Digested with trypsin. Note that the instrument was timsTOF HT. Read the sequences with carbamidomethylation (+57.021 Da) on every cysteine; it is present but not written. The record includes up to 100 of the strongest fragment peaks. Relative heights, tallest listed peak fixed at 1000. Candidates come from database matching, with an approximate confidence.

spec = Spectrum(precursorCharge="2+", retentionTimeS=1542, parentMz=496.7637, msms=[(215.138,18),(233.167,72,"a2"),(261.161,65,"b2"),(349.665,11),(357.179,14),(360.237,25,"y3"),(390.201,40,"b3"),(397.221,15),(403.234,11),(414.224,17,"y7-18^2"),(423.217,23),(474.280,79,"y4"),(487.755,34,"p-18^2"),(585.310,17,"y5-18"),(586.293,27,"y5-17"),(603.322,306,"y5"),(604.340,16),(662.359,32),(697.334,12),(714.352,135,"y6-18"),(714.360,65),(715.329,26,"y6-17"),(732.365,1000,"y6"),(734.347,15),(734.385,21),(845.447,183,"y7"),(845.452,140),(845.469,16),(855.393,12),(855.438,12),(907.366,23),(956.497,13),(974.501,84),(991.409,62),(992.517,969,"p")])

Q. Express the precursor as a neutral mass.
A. It comes to 991.513 Da, via (m/z − 1.00728) × 2.

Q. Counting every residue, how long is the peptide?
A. Residues: 8.

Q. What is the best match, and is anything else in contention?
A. FLEENGKR
Est. probability: 99%

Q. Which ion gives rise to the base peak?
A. The ion at m/z 732.365 is y6, corresponding to the last 6 residues (EENGKR), charge 1+.

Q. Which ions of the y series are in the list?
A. y3, y4, y5, y6 and y7.